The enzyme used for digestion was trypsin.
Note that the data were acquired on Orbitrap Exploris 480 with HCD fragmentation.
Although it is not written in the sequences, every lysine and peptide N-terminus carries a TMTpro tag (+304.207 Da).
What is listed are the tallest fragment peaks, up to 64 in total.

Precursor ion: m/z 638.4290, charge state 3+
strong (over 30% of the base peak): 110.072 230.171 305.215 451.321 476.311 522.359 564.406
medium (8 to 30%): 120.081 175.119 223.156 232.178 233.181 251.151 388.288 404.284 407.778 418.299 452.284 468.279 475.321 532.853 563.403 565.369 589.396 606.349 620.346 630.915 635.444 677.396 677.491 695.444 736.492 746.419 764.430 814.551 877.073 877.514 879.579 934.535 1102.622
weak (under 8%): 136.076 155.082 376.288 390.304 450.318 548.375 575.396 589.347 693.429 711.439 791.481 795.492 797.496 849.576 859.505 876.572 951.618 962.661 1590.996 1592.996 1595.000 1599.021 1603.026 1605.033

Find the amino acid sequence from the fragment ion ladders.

The precursor appears at m/z 638.4290 with charge 3+; its neutral mass is 1912.265 Da.

Start at 19.018 (water plus a proton) and follow the y series from the C-terminus:
y1 451.321: +432.303 = K(+304.21)
y2 522.359: +71.038 = A
y3 635.444: +113.085 = L/I
y4 736.492: +101.048 = T
y5 849.576: +113.084 = L/I
y6 962.661: +113.085 = L/I
Step from the final y ion to the whole peptide (MH+): 950.61 = an unread stretch

b-ion series, N-terminus onward, starting at 1.007 (a proton):
b1 404.284: +403.277 = V with the terminal +304.21
b3 951.618: +547.334 = a gap, perhaps D + K(+304.21)

Together the steps give V[547.334 Da]LLTLAK, with each open stretch written as its mass. Any L could be I.

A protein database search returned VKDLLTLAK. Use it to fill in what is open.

The gap of 547.334 is K(tmtpro)D, calculated 547.329.
Peptide mass: 1912.254 Da (calculated).

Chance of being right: 99%
Assigned peaks:
- y1, 451.321
- y2, 522.359
- y3, 635.444
- y4, 736.492
- y5, 849.576
- y6, 962.661
- b1, 404.284
- b3, 951.618
- b3++, 476.311
- b4++, 532.853
- b5++, 589.396
- b6-H2O++, 630.915
- a1, 376.288
- whole tag, 305.215